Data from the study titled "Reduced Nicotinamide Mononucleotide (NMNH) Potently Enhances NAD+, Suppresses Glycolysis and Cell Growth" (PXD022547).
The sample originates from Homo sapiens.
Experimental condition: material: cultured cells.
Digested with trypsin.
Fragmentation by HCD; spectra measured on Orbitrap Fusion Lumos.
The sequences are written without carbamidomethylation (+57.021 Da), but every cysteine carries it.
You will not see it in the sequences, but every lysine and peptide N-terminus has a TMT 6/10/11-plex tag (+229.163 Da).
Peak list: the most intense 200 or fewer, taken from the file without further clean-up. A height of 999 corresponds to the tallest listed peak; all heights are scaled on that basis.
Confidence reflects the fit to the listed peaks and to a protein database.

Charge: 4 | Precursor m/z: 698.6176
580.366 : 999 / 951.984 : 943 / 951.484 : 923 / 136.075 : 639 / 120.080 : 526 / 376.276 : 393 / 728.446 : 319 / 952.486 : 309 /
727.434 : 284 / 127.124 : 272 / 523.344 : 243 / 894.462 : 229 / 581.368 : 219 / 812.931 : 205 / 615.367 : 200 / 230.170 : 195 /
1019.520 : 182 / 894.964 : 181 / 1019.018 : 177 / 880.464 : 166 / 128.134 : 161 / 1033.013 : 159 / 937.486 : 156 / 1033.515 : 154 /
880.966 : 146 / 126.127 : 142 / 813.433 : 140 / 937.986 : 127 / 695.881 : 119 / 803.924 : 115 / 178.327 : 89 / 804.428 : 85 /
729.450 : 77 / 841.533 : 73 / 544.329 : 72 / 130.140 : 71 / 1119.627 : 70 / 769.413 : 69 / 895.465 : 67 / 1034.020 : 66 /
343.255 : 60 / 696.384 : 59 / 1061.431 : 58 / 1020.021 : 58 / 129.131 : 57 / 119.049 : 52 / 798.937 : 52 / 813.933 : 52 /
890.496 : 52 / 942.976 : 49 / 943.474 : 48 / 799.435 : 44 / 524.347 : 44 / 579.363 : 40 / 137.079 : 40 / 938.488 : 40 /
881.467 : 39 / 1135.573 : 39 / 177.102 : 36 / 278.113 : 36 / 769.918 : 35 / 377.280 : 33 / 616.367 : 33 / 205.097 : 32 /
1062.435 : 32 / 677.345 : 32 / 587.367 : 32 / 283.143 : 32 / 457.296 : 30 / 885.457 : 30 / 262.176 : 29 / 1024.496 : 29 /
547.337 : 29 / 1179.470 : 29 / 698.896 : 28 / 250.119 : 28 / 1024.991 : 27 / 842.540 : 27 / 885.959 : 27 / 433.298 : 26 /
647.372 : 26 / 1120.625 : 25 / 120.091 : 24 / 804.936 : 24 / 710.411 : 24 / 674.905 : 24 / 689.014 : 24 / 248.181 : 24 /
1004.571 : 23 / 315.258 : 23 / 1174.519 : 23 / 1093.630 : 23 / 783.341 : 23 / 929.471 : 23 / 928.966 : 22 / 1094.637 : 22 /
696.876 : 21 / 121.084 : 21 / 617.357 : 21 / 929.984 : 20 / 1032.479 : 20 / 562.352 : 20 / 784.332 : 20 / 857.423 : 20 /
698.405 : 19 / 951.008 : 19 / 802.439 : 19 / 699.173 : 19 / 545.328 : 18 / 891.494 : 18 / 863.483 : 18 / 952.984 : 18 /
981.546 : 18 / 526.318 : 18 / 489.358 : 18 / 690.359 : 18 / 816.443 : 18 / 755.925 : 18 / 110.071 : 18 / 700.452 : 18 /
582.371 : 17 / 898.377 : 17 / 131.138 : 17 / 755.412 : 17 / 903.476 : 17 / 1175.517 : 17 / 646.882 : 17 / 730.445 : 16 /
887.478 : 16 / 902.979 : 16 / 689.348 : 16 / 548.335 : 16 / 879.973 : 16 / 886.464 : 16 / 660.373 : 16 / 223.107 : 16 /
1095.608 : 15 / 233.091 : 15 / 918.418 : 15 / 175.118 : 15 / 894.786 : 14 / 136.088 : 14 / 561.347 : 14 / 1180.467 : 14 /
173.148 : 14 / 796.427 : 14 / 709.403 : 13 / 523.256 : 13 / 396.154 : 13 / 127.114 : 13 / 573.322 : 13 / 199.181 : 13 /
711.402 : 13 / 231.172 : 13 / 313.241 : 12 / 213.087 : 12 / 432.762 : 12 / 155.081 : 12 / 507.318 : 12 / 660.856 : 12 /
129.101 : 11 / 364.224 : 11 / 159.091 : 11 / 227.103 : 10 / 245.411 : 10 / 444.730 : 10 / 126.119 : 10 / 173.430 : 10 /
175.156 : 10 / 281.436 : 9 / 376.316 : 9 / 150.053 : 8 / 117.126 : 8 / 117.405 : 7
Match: LNSAIIYDRDFSYNYFGFK
Estimated probability: 99%
Modified residues: only the fixed ones
Mass error: -0.4 ppm
Explained intensity: 77%
Backbone bonds with an ion: 16 of 18
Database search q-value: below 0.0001
Taxon: Homo sapiens
Peak assignments: [(580.366, "y_3"), (951.984, "b_14++ 13C"), (951.484, "b_14++"), (136.075, "Y immonium"), (120.080, "F immonium"), (376.276, "y_1"), (728.446, "b_5"), (952.486, "b_14++ 13C2"), (727.434, "y_4"), (127.124, "reporter"), (523.344, "y_2"), (894.462, "b_13++"), (581.368, "y_3 13C"), (812.931, "b_12++"), (615.367, "b_4"), (230.170, "cleaved tag"), (894.964, "b_13++ 13C"), (128.134, "reporter"), (1033.013, "b_15++"), (1033.515, "b_15++ 13C"), (126.127, "reporter"), (813.433, "b_12++ 13C"), (695.881, "b_10++"), (803.924, "b_12-H2O++"), (804.428, "b_12-H2O++ 13C"), (729.450, "b_5 13C"), (841.533, "b_6"), (544.329, "b_3"), (130.140, "reporter"), (1119.627, "b_8"), (769.413, "b_11++"), (895.465, "b_13++ 13C2"), (1034.020, "b_15++ 13C2"), (343.255, "b_1"), (696.384, "b_10++ 13C"), (129.131, "reporter"), (813.933, "b_12++ 13C2"), (890.496, "y_5"), (942.976, "b_14-NH3++"), (943.474, "b_14-NH3++ 13C"), (524.347, "y_2 13C"), (137.079, "Y immonium 13C"), (177.102, "internal FG-CO"), (278.113, "internal YN"), (769.918, "b_11++ 13C"), (377.280, "y_1 13C"), (616.367, "b_4 13C"), (205.097, "internal FG"), (457.296, "b_2"), (885.457, "b_13-H2O++"), (262.176, "y_2++"), (1024.496, "b_15-NH3++"), (250.119, "internal YN-CO"), (1024.991, "b_15-NH3++ 13C"), (842.540, "b_6 13C"), (885.959, "b_13-H2O++ 13C"), (1120.625, "b_8 13C"), (804.936, "b_12-H2O++ 13C2"), (710.411, "y_4-NH3"), (315.258, "a_1"), (121.084, "F immonium 13C"), (562.352, "y_3-H2O"), (545.328, "b_3 13C"), (891.494, "y_5 13C"), (952.984, "b_14++ 13C3"), (526.318, "b_3-H2O"), (700.452, "a_5"), (582.371, "y_3 13C2"), (131.138, "reporter"), (886.464, "b_13-H2O++ 13C2"), (231.172, "cleaved tag 13C"), (364.224, "y_4++"), (126.119, "reporter")]